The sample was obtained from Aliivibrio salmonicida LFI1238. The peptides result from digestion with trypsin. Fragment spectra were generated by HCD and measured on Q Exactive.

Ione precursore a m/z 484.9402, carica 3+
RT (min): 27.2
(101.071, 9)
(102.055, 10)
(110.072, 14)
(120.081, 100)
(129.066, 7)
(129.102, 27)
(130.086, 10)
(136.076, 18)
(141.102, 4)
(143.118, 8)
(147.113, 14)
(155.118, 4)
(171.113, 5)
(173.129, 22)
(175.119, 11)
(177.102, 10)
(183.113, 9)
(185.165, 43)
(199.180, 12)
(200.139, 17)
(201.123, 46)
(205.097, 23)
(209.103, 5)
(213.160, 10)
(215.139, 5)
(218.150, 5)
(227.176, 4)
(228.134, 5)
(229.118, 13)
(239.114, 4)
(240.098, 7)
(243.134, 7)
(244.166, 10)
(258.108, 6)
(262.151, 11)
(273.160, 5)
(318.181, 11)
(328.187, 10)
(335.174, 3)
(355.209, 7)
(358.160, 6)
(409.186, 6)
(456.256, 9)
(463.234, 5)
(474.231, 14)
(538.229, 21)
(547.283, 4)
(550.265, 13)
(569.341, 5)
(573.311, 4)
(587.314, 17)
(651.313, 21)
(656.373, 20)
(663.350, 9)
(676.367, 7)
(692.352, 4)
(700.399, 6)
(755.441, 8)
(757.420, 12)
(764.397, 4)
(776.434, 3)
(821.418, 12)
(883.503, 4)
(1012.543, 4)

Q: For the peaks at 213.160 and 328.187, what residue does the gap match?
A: The two peaks differ by 115.027; this matches aspartate (D), residue mass 115.027.

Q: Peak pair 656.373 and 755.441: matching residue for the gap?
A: Peak-to-peak difference 99.068; matches valine (V), residue mass 99.068.

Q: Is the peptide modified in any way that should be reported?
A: No.

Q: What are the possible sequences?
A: LVDIEQVSLTHAK [99%]

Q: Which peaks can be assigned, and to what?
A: 147.113 -> y1; 218.150 -> y2; 355.209 -> y3; 456.256 -> y4; 569.341 -> y5; 656.373 -> y6; 755.441 -> y7; 883.503 -> y8; 1012.543 -> y9; 213.160 -> b2; 328.187 -> b3; 129.102 -> y1-H2O; 130.086 -> y1-NH3; 200.139 -> y2-H2O; 201.123 -> y2-NH3; 185.165 -> a2; 358.160 -> internal-DIE; 101.071 -> imm. Q; 102.055 -> imm. E; 110.072 -> imm. H

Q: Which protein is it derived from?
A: DNA-directed RNA polymerase subunit alpha (rpoA, B6EPU9), residues 13 to 25.